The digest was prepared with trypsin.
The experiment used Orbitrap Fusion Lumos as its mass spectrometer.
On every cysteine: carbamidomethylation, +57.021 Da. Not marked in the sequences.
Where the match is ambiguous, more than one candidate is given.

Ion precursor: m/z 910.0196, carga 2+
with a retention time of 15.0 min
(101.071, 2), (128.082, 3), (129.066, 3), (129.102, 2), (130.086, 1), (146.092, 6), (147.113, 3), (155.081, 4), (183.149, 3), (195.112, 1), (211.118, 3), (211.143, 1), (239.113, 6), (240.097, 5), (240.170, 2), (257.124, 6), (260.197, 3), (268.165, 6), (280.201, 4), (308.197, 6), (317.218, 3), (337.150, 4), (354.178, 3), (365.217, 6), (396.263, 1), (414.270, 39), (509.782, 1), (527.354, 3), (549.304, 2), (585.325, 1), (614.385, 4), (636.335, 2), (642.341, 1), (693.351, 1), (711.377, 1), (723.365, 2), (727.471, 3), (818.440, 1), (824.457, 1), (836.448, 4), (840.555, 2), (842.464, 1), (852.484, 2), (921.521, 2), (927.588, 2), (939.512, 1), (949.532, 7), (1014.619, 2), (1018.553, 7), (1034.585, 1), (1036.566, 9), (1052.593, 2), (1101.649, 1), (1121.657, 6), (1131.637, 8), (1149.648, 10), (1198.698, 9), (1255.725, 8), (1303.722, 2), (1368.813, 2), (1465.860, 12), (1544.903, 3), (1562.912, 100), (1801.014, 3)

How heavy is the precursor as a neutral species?
Result 1818.025 Da; calc: (m/z − 1.00728) × 2.

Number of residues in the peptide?
The peptide is 18 residues long.

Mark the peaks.
147.11 y1 +K | 260.20 y2 +L | 317.22 y3 +G | 414.27 y4 +P | 527.35 y5 +L | 614.39 y6 +S | 727.47 y7 +L | 840.56 y8 +L | 927.59 y9 +S | 1014.62 y10 +S | 1101.65 y11 +S | 1198.70 y12 +P | 1255.73 y13 +G | 1368.81 y14 +L | 1465.86 y15 +P | 1562.91 y16 +P | 257.12 b2 +QQ | 354.18 b3 +P | 129.10 y1-H2O | 130.09 y1-NH3 | 396.26 y4-H2O | 1544.90 y16-H2O | 239.11 b2-H2O | 240.10 b2-NH3 | 337.15 b3-NH3 | 101.07 a1 | 155.08 GP internal | 183.15 PL-CO internal | 195.11 PP internal | 211.14 PL internal | 268.17 PLG internal | 308.20 PPL internal | 365.22 PPLG internal | 549.30 PPLGPS internal | 585.33 PSSSLL internal

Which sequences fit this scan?
QQPPLGPSSSLLSLPGLK [0.99]

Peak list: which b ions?
b2 and b3.